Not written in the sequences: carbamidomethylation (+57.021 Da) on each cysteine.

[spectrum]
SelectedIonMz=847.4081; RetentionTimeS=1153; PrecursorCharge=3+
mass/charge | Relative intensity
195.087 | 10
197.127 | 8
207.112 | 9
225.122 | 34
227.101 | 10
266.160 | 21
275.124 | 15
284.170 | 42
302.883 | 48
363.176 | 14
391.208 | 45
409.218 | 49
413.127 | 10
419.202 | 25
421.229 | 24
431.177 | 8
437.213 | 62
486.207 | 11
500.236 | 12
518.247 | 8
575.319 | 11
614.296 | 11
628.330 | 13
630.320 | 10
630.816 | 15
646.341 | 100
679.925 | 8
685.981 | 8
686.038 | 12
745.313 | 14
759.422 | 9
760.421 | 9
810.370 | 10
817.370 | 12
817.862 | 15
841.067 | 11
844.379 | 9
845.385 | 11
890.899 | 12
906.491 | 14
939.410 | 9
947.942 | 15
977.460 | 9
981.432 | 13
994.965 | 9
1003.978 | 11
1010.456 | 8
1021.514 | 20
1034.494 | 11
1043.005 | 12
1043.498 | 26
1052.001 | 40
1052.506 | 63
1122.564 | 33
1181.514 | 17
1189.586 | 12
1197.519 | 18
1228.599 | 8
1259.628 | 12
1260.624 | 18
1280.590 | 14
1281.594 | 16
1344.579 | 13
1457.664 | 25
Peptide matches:
1. (carb)-LSGHPEFEAGNVHTDFIPQHHK 0.35
Measured neutral mass: 2539.202 Da
Identified fragments:
266.160 → y2-H2O+
284.170 → y2+
363.176 → internal PQH
421.229 → y3+
500.236 → internal PQHH
630.320 → y10++
630.816 → y10++ isotope
646.341 → y5+
759.422 → y6+
817.862 → b15++
906.491 → y7+
939.410 → b17-NH3++
947.942 → b17++
994.965 → y17-NH3++
1021.514 → y8+
1043.005 → y18-H2O++
1043.498 → y18-NH3++
1052.001 → y18++
1052.506 → y18++ isotope
1122.564 → y9+
1259.628 → y10+
1281.594 → b12+

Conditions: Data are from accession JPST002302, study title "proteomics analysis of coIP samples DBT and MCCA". The sample was taken from Mus musculus. Conditions of this sample: genotype: wild type; treatment: anti-MCCA antibody pull-down. Cleavage enzyme: trypsin. Acquisition: HCD on Q Exactive.